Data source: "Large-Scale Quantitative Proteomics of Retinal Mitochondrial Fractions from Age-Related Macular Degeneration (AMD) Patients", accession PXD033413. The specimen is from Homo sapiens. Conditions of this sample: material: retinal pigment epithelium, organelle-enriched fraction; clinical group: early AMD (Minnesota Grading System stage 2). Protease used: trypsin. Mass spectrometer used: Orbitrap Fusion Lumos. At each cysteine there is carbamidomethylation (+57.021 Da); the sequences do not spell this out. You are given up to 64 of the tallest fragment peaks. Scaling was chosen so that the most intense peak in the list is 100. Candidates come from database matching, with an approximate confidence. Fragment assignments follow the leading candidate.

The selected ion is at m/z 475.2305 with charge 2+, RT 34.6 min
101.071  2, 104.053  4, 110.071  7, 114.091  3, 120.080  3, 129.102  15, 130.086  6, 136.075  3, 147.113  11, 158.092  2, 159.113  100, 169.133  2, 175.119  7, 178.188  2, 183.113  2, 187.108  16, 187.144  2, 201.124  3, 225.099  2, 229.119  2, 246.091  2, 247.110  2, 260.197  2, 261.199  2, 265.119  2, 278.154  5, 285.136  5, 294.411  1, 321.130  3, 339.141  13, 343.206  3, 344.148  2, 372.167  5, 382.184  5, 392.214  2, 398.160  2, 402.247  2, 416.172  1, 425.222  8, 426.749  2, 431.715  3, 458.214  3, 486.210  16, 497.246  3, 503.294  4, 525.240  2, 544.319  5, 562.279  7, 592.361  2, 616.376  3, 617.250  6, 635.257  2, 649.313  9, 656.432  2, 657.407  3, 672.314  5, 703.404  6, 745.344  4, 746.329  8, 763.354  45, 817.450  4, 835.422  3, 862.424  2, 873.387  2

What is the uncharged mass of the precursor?
948.446 Da = 2 × (m/z − 1.00728).

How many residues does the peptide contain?
8 residues in total.

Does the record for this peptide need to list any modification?
No modifications to list.

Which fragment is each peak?
imm. M at 104.053; imm. H at 110.071; imm. F at 120.080; y1-H2O at 129.102; y1-NH3 at 130.086; y1 at 147.113; a2 at 159.113; b2 at 187.108; SH internal at 225.099; y2 at 278.154; HF internal at 285.136; NSH-H2O internal at 321.130; NSH internal at 339.141; SHF internal at 372.167; y6^2 at 382.184; HFM internal at 416.172; y3 at 425.222; y7^2 at 431.715; NSHF internal at 486.210; a5 at 497.246; b5 at 525.240; y4 at 562.279; y5 at 649.313; b6 at 672.314; y6-H2O at 745.344; y6-NH3 at 746.329; y6 at 763.354; y7 at 862.424

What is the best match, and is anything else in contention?
SVNSHFMK
Reliability: near certain, 99%
Not ruled out: n/a